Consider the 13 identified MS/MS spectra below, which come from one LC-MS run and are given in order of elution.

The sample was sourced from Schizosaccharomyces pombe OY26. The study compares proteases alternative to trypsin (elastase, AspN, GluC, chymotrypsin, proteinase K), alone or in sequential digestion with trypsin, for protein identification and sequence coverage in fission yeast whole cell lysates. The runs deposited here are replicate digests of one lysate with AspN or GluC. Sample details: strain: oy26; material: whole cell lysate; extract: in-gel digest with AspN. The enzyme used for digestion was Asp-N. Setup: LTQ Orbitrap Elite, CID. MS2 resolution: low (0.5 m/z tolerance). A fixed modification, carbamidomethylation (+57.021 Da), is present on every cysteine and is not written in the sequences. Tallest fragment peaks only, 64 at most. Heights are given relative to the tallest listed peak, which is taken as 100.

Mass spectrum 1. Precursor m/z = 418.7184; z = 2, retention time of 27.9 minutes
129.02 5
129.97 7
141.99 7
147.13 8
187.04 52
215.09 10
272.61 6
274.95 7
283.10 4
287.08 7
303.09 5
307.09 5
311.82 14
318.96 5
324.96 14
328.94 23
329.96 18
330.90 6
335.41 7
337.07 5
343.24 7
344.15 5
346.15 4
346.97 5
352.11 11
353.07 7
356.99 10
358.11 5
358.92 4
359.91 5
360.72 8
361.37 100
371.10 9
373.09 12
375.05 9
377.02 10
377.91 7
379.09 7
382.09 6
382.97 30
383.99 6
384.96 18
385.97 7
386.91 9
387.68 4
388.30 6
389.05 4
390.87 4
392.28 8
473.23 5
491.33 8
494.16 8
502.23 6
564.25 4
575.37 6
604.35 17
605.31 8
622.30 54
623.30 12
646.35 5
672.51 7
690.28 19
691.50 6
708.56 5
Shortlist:
1. DVMRSTK, 0.99
Molecular formula: C33H61N11O12S | Explained intensity: 43% | Bond coverage: 5 of 6 | Protein: Probable sulfite reductase [NADPH] flavoprotein component (SPCC584.01c, Q09878)
Identified fragments: [(147.13, "y1+"), (491.33, "y4+"), (622.30, "y5+"), (311.82, "y5++"), (361.37, "y6++"), (215.09, "b2+"), (346.15, "b3+"), (502.23, "b4+"), (690.28, "b6+"), (473.23, "y4-H2O+"), (604.35, "y5-H2O+"), (187.04, "a2+"), (623.30, "y5+ iso1")]

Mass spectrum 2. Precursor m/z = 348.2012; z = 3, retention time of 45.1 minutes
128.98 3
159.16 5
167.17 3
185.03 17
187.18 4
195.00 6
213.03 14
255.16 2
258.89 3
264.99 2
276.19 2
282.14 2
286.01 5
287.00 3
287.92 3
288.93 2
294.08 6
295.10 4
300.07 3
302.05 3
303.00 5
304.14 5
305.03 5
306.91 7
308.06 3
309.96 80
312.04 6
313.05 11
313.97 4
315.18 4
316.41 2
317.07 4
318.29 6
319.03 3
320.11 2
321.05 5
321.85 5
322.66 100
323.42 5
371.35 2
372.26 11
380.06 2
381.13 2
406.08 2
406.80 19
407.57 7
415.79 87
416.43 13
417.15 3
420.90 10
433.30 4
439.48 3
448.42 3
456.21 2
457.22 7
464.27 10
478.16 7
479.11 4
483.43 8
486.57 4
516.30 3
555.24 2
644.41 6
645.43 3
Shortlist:
1. DPSVGAGKLKA, 0.99
Molecular formula: C45H79N13O15 | Explained intensity: 61% | Bond coverage: 6 of 10 | Protein: Probable methionine--tRNA ligase, cytoplasmic (rar1, Q9UUF2)
Identified fragments: [(516.30, "y5+"), (644.41, "y7+"), (322.66, "y7++"), (372.26, "y8++"), (415.79, "y9++"), (464.27, "y10++"), (309.96, "y10+++"), (213.03, "b2+"), (300.07, "b3+"), (456.21, "b5+"), (406.80, "y9-H2O++"), (185.03, "a2+"), (645.43, "y7+ iso1")]

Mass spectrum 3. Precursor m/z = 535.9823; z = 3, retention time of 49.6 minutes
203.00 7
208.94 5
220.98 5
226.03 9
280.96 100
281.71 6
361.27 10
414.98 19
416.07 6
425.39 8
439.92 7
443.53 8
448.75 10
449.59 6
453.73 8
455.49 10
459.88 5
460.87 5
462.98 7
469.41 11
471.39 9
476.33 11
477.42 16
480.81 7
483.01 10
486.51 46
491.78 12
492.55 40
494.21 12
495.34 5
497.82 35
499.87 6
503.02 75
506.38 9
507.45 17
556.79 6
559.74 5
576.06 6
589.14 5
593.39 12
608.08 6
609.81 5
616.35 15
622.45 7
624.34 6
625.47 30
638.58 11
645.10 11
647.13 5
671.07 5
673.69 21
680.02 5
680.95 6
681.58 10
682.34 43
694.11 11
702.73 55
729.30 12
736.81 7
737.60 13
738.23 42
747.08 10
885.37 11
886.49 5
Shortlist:
1. DKIHVKSEKPLQAL, 0.99
Molecular formula: C72H124N20O21 | Explained intensity: 39% | Bond coverage: 10 of 13 | Protein: Eukaryotic translation initiation factor 3 subunit D (moe1, O94236)
Identified fragments: [(203.00, "y2+"), (885.37, "y8+"), (443.53, "y8++"), (507.45, "y9++"), (556.79, "y10++"), (625.47, "y11++"), (682.34, "y12++"), (497.82, "y13+++"), (494.21, "b4+"), (593.39, "b5+"), (361.27, "b6++"), (469.41, "b8++"), (638.58, "b11++"), (702.73, "b12++"), (738.23, "b13++"), (492.55, "b13+++"), (226.03, "b2-H2O+"), (495.34, "b4+ iso1"), (886.49, "y8+ iso1")]

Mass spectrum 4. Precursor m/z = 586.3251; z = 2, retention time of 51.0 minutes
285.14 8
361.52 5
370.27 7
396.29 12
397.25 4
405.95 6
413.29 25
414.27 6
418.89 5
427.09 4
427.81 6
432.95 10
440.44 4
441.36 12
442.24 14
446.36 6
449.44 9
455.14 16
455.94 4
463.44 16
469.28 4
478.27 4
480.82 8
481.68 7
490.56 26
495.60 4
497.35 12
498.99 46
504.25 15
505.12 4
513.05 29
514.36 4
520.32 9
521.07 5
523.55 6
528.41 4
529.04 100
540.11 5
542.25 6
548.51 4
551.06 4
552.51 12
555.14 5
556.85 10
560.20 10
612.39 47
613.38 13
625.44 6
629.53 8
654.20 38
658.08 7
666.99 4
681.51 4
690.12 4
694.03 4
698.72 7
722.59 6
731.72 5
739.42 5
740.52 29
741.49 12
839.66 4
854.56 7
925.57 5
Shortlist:
1. DGLRAVKNAVE, 0.99
Molecular formula: C49H86N16O17 | Explained intensity: 39% | Bond coverage: 6 of 10 | Protein: T-complex protein 1 subunit zeta (cct6, O94515)
Identified fragments: [(560.20, "y5+"), (529.04, "y10++"), (442.24, "b4+"), (612.39, "b6+"), (740.52, "b7+"), (854.56, "b8+"), (925.57, "b9+"), (463.44, "b9++"), (542.25, "y5-H2O+"), (513.05, "b10++ or b5+"), (613.38, "b6+ iso1"), (741.49, "b7+ iso1")]

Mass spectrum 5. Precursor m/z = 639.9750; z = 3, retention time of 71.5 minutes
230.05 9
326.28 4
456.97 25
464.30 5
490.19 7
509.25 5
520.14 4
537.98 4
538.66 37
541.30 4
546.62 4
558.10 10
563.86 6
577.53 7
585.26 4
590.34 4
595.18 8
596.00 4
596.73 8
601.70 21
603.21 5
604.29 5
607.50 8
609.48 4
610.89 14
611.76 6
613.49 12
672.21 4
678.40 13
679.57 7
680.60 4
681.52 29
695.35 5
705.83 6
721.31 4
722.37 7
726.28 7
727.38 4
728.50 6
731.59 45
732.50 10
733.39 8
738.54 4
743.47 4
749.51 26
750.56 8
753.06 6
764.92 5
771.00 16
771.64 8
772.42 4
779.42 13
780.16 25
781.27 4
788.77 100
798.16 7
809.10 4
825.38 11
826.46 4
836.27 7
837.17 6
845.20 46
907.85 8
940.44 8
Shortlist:
1. DNLNTDGIYPGRYTYR, 0.90
Molecular formula: C84H124N24O28 | Explained intensity: 44% | Bond coverage: 7 of 15 | Protein: Homoaconitase, mitochondrial (lys2, Q9UT74)
Identified fragments: [(538.66, "y8++"), (595.18, "y9++"), (731.59, "y12++"), (788.77, "y13++"), (845.20, "y14++"), (601.70, "y15+++"), (230.05, "b2+"), (456.97, "b4+"), (558.10, "b5+"), (779.42, "y13-H2O++")]

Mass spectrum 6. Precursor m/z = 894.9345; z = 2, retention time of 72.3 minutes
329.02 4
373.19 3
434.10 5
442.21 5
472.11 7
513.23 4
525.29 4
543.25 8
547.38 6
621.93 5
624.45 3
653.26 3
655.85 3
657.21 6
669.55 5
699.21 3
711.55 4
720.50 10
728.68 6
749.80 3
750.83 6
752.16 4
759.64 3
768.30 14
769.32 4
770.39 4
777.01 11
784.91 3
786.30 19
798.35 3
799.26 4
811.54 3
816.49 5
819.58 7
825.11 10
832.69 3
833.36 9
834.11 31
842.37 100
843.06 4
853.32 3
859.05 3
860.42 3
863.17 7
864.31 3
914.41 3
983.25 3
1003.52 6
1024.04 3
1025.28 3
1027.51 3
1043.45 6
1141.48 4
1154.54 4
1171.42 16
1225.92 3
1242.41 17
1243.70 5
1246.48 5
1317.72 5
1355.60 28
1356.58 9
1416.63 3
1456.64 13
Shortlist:
1. DEKVANEQEQALTNLS, 0.99
Molecular formula: C73H121N21O31 | Explained intensity: 61% | Bond coverage: 12 of 15 | Protein: Probable 26S proteasome regulatory subunit rpn6 (rpn6, Q9P7S2)
Identified fragments: [(434.10, "y4+"), (547.38, "y5+"), (1003.52, "y9+"), (1246.48, "y11+"), (1317.72, "y12+"), (1416.63, "y13+"), (373.19, "b3+"), (472.11, "b4+"), (543.25, "b5+"), (657.21, "b6+"), (786.30, "b7+"), (914.41, "b8+"), (1043.45, "b9+"), (1171.42, "b10+"), (1242.41, "b11+"), (1355.60, "b12+"), (1456.64, "b13+"), (842.37, "b15++"), (525.29, "b5-H2O+"), (768.30, "b7-H2O+"), (1025.28, "b9-H2O+"), (1154.54, "b10-NH3+"), (777.01, "b14-H2O++"), (833.36, "b15-H2O++"), (1356.58, "b12+ iso1")]

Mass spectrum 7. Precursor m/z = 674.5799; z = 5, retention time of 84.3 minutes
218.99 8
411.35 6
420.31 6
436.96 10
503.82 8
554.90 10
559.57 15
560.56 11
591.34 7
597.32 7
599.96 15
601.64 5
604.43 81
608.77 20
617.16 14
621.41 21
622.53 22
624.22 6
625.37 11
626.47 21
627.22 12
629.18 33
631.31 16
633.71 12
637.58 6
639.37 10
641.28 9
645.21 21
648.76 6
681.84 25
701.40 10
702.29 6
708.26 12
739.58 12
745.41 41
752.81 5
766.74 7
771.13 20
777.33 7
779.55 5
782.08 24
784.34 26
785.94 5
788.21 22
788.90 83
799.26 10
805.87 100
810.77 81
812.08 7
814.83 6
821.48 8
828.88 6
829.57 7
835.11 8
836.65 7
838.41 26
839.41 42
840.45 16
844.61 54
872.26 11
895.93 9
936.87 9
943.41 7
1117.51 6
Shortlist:
1. TKNPVDHTLIIEPPVRLHGDPTVPKPNIASL, 0.90
Molecular formula: C152H250N42O44 | Explained intensity: 35% | Bond coverage: 7 of 30 | Protein: Probable acetyl-coenzyme A synthetase (SPCC191.02c, P78773)
Identified fragments: [(218.99, "y2+"), (839.41, "y8+"), (420.31, "y8++"), (626.47, "y12++"), (788.90, "y22+++"), (503.82, "b9++"), (617.16, "b11++"), (604.43, "b16+++"), (745.41, "b20+++"), (844.61, "b23+++"), (597.32, "y6-NH3+"), (821.48, "y8-H2O+"), (771.13, "y15-H2O++"), (840.45, "y8+ iso1")]

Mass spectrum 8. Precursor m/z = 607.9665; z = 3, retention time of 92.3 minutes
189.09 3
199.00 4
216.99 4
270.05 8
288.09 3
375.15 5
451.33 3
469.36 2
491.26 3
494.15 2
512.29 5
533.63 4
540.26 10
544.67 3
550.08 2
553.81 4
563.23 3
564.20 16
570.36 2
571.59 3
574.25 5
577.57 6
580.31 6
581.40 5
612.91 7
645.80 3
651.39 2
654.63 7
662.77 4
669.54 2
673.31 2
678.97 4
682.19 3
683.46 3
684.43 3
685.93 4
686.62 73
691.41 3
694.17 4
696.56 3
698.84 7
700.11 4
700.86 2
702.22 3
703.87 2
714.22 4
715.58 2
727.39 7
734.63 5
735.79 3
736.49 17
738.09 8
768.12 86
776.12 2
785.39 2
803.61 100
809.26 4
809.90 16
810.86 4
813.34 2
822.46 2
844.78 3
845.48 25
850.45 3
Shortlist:
1. DTAYFASELKALHPVC, 0.99
Molecular formula: C82H124N20O25S | Explained intensity: 54% | Bond coverage: 4 of 15 | Protein: Probable asparagine synthetase [glutamine-hydrolyzing] (asn1, P78753)
Identified fragments: [(375.15, "y3+"), (686.62, "y12++"), (768.12, "y13++"), (803.61, "y14++"), (216.99, "b2+"), (288.09, "b3+"), (451.33, "b4+"), (270.05, "b3-H2O+"), (189.09, "a2+"), (564.20, "b10++ or y15-NH3+++")]

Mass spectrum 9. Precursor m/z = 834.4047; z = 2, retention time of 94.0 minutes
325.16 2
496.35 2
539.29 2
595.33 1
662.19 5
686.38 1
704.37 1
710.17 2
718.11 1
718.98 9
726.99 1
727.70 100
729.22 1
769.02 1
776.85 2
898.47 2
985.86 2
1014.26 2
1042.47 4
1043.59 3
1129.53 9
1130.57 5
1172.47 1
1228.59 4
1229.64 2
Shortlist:
1. DVPQVSGSCELNLHL, 0.99
Molecular formula: C70H114N20O25S | Explained intensity: 75% | Bond coverage: 4 of 14 | Protein: Uncharacterized but2-like protein C27D7.09c (SPAC27D7.09c, O42663)
Identified fragments: [(496.35, "y4+"), (1129.53, "y10+"), (1228.59, "y11+"), (727.70, "y13++"), (539.29, "b5+"), (1130.57, "y10+ iso1"), (1229.64, "y11+ iso1")]

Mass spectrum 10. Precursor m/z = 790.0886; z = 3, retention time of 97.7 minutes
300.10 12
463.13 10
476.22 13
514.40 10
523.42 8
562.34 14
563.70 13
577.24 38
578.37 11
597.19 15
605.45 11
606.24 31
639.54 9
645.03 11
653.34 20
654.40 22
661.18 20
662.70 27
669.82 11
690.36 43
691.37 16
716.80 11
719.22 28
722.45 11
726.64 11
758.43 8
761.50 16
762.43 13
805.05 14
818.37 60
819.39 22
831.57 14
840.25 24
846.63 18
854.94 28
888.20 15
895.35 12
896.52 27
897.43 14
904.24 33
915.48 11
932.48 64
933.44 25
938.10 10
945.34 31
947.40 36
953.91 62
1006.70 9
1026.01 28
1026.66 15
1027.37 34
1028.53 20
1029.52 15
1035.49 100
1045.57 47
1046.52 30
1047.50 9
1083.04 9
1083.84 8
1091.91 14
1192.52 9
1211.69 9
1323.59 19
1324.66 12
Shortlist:
1. DALYVVHPNNSILNGALTESLK, 0.98
Molecular formula: C105H170N28O34 | Explained intensity: 62% | Bond coverage: 13 of 21 | Protein: Sulfite reductase [NADPH] subunit beta (sir1, Q1K9C2)
Identified fragments: [(476.22, "y4+"), (577.24, "y5+"), (690.36, "y6+"), (761.50, "y7+"), (818.37, "y8+"), (932.48, "y9+"), (1045.57, "y10+"), (523.42, "y10++"), (854.94, "y16++"), (904.24, "y17++"), (953.91, "y18++"), (1035.49, "y19++"), (300.10, "b3+"), (463.13, "b4+"), (661.18, "b6+"), (895.35, "b8+"), (606.24, "b11++"), (1323.59, "b12+"), (896.52, "b17++"), (947.40, "b18++"), (1192.52, "b11-H2O+"), (653.34, "b12-H2O++"), (938.10, "b18-H2O++"), (562.34, "b10++ or b5+"), (578.37, "y5+ iso1"), (691.37, "y6+ iso1"), (819.39, "y8+ iso1"), (933.44, "y9+ iso1"), (1046.52, "y10+ iso1"), (1324.66, "b12+ iso1")]

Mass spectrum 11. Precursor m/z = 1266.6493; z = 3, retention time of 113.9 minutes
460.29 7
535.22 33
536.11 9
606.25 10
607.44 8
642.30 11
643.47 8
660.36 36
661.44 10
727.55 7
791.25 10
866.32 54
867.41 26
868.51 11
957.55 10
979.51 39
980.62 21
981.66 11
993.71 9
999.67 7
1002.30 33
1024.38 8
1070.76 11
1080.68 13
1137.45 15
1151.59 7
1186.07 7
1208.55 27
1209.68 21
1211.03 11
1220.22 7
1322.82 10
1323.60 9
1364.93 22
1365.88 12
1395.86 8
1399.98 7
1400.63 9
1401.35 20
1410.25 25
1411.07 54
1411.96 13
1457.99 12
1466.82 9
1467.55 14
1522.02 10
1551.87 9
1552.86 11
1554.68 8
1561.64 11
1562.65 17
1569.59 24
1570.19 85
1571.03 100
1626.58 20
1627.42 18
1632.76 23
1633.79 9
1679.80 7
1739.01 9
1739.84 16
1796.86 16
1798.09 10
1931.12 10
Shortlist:
1. (+42.01)-ATGFKLPELAPVKSAWGPPETEQIGGDIPYAPFSKG, 0.90
Molecular formula: C177H265N41O52 | Explained intensity: 51% | Bond coverage: 14 of 35 | Protein: Eukaryotic translation initiation factor 3 subunit D (moe1, O94236)
Identified fragments: [(535.22, "y5+"), (606.25, "y6+"), (866.32, "y8+"), (979.51, "y9+"), (1151.59, "y11+"), (1208.55, "y12+"), (1679.80, "y16+"), (1002.30, "y19++"), (1364.93, "y26++"), (1400.63, "y27++"), (1570.19, "y30++"), (1626.58, "y31++"), (660.36, "b6+"), (999.67, "b9+"), (1552.86, "b15+"), (1739.01, "b16+"), (1410.25, "b27++"), (1466.82, "b28++"), (1632.76, "b31++"), (642.30, "b6-H2O+"), (1401.35, "b27-H2O++"), (536.11, "y5+ iso1"), (661.44, "b6+ iso1"), (867.41, "y8+ iso1"), (980.62, "y9+ iso1"), (1209.68, "y12+ iso1")]

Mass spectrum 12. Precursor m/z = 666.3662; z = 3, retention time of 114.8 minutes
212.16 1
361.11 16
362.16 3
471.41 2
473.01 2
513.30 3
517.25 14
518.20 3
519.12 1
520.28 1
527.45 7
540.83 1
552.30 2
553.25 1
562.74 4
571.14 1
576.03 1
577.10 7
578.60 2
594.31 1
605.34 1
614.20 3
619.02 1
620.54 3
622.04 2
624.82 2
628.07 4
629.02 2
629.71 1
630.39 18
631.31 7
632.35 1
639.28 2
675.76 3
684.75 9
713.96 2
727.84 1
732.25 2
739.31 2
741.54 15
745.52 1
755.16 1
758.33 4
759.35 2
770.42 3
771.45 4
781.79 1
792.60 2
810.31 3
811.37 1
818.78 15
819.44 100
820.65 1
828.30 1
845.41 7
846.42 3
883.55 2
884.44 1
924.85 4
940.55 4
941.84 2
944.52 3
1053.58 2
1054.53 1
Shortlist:
1. DEGKNIILGIVSQLRPNM, 0.99
Molecular formula: C86H149N25O27S | Explained intensity: 66% | Bond coverage: 9 of 17 | Protein: Oxysterol-binding protein homolog C23B6.01c (SPCC23B6.01c, Q9UUA1)
Identified fragments: [(361.11, "y3+"), (517.25, "y4+"), (630.39, "y5+"), (758.33, "y6+"), (845.41, "y7+"), (944.52, "y8+"), (770.42, "b7+"), (883.55, "b8+"), (940.55, "b9+"), (1053.58, "b10+"), (527.45, "b10++"), (620.54, "b12++"), (684.75, "b13++"), (819.44, "b15++"), (639.28, "b6-H2O+"), (362.16, "y3+ iso1"), (518.20, "y4+ iso1"), (631.31, "y5+ iso1"), (759.35, "y6+ iso1"), (846.42, "y7+ iso1"), (884.44, "b8+ iso1"), (1054.53, "b10+ iso1")]

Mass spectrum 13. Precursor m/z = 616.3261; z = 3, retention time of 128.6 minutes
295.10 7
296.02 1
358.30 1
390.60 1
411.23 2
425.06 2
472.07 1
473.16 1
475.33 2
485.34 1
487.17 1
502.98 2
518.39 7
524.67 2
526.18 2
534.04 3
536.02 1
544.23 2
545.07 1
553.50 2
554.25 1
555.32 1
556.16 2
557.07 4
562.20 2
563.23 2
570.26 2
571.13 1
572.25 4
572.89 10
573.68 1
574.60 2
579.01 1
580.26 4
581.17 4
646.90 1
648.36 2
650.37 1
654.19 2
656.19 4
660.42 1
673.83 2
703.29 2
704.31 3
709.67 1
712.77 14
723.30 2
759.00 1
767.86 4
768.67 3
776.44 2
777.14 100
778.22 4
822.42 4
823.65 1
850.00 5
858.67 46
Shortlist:
1. DLKEFAKSFPFLEYL, 0.90
Molecular formula: C91H131N17O24 | Explained intensity: 62% | Bond coverage: 6 of 14 | Protein: Pyridoxal reductase (plr1, O14295)
Identified fragments: [(295.10, "y2+"), (704.31, "b6+"), (534.04, "b9++"), (656.19, "b11++"), (712.77, "b12++"), (777.14, "b13++"), (858.67, "b14++")]